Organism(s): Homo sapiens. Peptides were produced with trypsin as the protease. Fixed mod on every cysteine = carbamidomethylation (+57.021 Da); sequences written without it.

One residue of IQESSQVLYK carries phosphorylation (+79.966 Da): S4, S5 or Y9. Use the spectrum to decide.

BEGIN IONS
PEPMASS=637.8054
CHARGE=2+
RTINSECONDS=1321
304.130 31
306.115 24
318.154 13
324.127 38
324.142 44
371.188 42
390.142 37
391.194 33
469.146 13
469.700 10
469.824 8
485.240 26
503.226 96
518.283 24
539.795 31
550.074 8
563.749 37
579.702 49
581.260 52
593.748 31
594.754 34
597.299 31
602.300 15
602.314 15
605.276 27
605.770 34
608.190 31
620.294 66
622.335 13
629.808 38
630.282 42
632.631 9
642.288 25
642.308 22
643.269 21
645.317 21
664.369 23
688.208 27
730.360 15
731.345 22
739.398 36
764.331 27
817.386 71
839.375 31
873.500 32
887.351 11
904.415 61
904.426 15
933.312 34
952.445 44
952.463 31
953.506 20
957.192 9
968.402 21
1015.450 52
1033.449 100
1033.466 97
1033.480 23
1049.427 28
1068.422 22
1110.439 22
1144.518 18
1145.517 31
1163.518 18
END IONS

A fit to y2 at 390.142, y3 at 503.226 and y4 at 602.300 is obtained with Y9 and not with S5. Take y2 at 390.142, y3 at 503.226 and y6 at 817.386: this evidence fits Y9 and not S4. The modification is on Y9: IQESSQVLY(+79.97)K.

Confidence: 99%
Peak labels:
- 390.142: y2
- 503.226: y3
- 602.300: y4
- 730.360: y5
- 817.386: y6
- 904.415: y7
- 1033.466: y8
- 581.260: y9 2+
- 371.188: b3
- 1015.450: y8-H2O